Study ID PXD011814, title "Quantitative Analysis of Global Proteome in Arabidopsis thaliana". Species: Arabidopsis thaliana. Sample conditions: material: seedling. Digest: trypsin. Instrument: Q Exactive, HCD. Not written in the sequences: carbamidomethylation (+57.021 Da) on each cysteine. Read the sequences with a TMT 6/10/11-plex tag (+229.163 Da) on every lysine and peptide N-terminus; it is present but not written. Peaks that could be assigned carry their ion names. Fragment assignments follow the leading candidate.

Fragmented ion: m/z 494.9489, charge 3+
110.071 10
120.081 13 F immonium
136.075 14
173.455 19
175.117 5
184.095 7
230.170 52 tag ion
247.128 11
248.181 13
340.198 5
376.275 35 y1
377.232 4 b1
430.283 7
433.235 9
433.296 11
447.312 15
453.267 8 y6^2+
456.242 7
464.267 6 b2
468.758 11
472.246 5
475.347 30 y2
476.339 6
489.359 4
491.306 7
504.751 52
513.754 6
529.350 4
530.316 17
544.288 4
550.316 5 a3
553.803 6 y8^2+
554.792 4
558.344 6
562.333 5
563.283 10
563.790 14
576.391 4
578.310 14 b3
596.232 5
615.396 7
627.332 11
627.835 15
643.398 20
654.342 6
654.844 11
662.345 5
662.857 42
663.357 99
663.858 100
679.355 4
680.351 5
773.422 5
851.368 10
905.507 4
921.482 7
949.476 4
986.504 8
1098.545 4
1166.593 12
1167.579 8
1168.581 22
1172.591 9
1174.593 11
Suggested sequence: FSNPPVDVK and a sodium ion in place of a proton (+21.982 Da), position not fixed by the fragments - toss-up, 40%
Neutral mass: 1481.825 Da